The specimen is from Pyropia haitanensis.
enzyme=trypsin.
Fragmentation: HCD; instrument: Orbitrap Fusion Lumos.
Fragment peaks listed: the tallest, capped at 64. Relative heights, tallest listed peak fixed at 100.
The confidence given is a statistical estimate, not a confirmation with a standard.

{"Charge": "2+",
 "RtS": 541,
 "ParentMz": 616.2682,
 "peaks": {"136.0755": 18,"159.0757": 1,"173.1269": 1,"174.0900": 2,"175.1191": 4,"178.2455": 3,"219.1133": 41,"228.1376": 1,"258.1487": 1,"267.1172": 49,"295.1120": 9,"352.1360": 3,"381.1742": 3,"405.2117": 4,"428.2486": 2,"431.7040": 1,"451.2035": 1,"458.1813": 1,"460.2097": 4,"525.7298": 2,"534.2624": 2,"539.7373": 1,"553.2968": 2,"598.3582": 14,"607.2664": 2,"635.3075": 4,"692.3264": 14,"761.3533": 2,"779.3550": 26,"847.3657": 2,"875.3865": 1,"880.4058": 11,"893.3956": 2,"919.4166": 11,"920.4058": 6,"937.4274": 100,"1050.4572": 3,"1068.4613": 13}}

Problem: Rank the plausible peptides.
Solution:
1. YMGTSGTETER - 99%

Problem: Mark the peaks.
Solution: 136.0755 = immonium Y | 159.0757 = GT internal | 175.1191 = y1 | 267.1172 = a2 | 295.1120 = b2 | 352.1360 = b3 | 381.1742 = y7-H2O 2+ | 405.2117 = y3 | 431.7040 = y8-H2O 2+ | 460.2097 = y9-H2O 2+ | 525.7298 = y10-H2O 2+ | 534.2624 = y4 | 607.2664 = parent-H2O 2+ | 635.3075 = y5 | 692.3264 = y6 | 761.3533 = y7-H2O | 779.3550 = y7 | 880.4058 = y8 | 919.4166 = y9-H2O | 920.4058 = y9-NH3 | 937.4274 = y9 | 1050.4572 = y10-H2O | 1068.4613 = y10

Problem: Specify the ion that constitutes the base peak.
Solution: The identity of the m/z 937.4274 peak is y9: the last 9 residues (GTSGTETER), charge 1+.

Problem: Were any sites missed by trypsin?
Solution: No missed sites.